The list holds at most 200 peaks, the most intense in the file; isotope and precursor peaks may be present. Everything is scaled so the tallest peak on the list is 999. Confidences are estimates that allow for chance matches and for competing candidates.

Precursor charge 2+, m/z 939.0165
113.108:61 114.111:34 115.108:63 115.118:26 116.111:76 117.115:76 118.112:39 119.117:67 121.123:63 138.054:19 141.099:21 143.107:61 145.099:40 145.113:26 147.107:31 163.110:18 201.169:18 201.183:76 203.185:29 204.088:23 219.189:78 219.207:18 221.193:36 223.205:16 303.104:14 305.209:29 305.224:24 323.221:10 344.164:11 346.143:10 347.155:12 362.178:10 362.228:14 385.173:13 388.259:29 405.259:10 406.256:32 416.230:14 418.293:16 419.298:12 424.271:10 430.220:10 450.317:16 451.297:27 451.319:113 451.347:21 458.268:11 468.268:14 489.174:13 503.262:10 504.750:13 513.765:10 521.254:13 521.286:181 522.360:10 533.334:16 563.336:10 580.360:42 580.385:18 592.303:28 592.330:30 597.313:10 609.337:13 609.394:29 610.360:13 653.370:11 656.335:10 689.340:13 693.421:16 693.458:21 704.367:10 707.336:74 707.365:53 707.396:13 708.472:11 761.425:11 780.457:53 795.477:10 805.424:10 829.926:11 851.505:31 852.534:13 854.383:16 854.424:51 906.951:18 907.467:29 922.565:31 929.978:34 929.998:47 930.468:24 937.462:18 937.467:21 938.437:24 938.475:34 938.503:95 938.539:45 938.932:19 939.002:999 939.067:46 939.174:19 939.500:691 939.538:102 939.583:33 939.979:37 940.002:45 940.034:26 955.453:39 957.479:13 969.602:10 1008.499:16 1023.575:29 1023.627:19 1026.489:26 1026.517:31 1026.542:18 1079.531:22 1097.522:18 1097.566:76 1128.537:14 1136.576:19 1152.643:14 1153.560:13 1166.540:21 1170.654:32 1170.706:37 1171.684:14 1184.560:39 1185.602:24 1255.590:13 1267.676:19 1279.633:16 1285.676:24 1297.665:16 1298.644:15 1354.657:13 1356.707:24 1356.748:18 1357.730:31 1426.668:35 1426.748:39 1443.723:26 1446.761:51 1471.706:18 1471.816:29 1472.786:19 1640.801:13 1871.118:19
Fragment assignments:
113.108: tag reporter
114.111: tag reporter
115.108: tag reporter
115.118: tag reporter
116.111: tag reporter
117.115: tag reporter
118.112: tag reporter
119.117: tag reporter
121.123: tag reporter
406.256: b1
451.319: y1
521.286: b2
563.336: y2-NH3
580.360: y2
592.330: b3
689.340: b4-H2O
693.458: y3
707.365: b4
851.505: y5
854.424: b5
922.565: y6
929.998: prec-H2O++
955.453: b6
1008.499: b7-H2O
1026.517: b7
1079.531: b8-H2O
1097.522: b8
1152.643: y8-H2O
1166.540: b9-H2O
1170.654: y8
1184.560: b9
1267.676: y9-H2O
1279.633: b10-H2O
1285.676: y9
1297.665: b10
1356.748: y10
Candidates, best first: {"(itraq8)-TDADFTAASLEK(itraq8)": "99%"}
Formula: C68[13C]14H133N19[15N]2O28; Share of listed intensity explained: 26%; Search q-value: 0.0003

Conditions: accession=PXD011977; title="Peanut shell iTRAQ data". Biological source: Arachis hypogaea. Recorded for this sample: run type: fraction series; material: shell; extract: high-pH reversed-phase peptide fraction; itraq channels: mixed treatment conditions. Protein digestion was performed with trypsin. Run on TripleTOF 5600.